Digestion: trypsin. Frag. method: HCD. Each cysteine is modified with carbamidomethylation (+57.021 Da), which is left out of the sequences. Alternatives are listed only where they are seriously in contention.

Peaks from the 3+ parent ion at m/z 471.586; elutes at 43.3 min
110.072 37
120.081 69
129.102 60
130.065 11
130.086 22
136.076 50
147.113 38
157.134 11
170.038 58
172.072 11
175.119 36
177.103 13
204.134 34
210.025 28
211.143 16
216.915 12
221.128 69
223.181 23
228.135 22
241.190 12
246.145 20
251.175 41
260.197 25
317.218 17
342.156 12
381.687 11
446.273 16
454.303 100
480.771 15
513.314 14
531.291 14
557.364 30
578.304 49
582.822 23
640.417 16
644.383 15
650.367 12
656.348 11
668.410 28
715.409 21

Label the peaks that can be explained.
y1 (147.11) | y2 (204.13) | y3 (317.22) | y8²⁺ (480.77) | y10²⁺ (582.82) | y11²⁺ (656.35) | y1-H2O (129.10) | y1-NH3 (130.09) | a2 (221.13) | GFH internal (342.16) | immonium H (110.07) | immonium F (120.08)

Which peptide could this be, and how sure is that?
TFGFHLQQHLGK
How sure: very strong

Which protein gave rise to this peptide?
Na(+)/H(+) exchange regulatory cofactor NHE-RF4 (Nherf4, Q99MJ6), residues 59 to 70.